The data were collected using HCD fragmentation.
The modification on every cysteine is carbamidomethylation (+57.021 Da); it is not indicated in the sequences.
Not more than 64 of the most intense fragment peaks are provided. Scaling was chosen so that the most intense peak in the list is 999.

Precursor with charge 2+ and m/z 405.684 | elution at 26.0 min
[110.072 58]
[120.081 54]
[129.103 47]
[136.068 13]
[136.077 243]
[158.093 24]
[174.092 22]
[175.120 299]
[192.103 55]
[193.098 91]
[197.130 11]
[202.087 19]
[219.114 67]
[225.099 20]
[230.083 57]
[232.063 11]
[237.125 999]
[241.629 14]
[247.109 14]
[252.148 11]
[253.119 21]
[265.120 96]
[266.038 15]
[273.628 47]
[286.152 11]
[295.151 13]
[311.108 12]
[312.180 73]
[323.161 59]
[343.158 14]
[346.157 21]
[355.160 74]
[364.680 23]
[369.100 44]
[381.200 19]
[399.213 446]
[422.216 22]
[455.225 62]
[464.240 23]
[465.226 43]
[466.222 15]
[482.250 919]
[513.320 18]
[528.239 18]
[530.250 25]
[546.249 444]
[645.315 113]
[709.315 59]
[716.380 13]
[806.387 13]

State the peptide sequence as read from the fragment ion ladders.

From precursor m/z 405.684 and charge 2+, the neutral mass comes to 809.353 Da.

y ions in order from the C-terminus, measured from water plus a proton (19.018):
y1 175.120: +156.102 = R
y2 312.180: +137.060 = H
y3 399.213: +87.033 = S
y4 546.249: +147.036 = M(+15.99)
y5 709.315: +163.066 = Y
How far from the last y ion to MH+? 101.05 = T

Record: peptide TYM(+15.99)SHR, matched; mass 809.349 Da, calculated.

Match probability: 99%
Ion assignments:
ion	m/z
a2	237.125
y4-CH4SO	482.250
y3	399.213
y4	546.249
y1	175.120
imm. Y	136.077
y5-CH4SO	645.315
b2	265.120
y5++	355.160
y2	312.180
y5	709.315
y5-CH4SO++	323.161
imm. H	110.072
y4++	273.628
y1-NH3	158.093
y5-H2O++	346.157
internal SH	225.099
y3-H2O	381.200
y4-H2O	528.239
y4-CH4SO++	241.629
b2-H2O	247.109
y2-NH3	295.151
internal YM(+15.99)	311.108